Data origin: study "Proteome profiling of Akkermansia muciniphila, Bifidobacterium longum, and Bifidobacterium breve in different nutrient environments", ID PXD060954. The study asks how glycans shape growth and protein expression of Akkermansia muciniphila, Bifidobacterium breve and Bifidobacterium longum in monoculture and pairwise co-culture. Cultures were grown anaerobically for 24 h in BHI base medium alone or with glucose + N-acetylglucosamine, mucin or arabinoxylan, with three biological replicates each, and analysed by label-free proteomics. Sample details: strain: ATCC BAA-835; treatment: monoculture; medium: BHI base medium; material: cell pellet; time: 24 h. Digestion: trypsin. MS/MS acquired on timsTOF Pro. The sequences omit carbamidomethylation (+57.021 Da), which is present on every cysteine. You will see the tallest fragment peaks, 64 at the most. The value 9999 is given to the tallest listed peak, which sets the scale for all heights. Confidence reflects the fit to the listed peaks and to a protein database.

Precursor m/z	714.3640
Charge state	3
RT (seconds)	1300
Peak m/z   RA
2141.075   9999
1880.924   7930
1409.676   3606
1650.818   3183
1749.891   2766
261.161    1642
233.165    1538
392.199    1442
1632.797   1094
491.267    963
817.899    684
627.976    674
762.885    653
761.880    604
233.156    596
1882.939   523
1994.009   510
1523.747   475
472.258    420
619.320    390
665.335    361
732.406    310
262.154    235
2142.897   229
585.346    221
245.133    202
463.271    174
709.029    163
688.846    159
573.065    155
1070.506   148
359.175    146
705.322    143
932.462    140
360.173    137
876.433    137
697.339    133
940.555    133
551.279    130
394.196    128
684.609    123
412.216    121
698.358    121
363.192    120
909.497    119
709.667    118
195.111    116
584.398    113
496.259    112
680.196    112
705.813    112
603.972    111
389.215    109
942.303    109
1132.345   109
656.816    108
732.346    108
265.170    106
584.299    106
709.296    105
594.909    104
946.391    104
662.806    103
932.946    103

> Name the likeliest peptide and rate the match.
FIMVQLPELTDEKSEAYK
Match confidence: 99%
Close rivals: none in contention

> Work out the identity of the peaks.
363.192 [y6 2+], 1070.506 [y9], 656.816 [y11 2+], 1409.676 [y12], 761.880 [y13 2+], 1650.818 [y14], 1749.891 [y15], 1880.924 [y16], 1994.009 [y17], 261.161 [b2], 392.199 [b3], 491.267 [b4], 619.320 [b5], 732.406 [b6], 1632.797 [y14-H2O], 932.462 [y16-NH3 2+], 233.165 [a2], 463.271 [a4], 2141.075 [parent], 245.133 [internal IM], 359.175 [internal MVQ], 472.258 [internal IMVQ]

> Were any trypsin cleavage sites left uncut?
1 left uncut: after K13.

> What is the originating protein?
site-specific DNA-methyltransferase (adenine-specific) (Amuc_1521, B2ULF5), residues 448 to 465.

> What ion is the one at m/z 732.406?
The peak at m/z 732.406 comes from b6, that is, the first 6 residues (FIMVQL), charge 1+.

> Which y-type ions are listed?
y6, y9, y11, y12, y13, y14, y15, y16 and y17.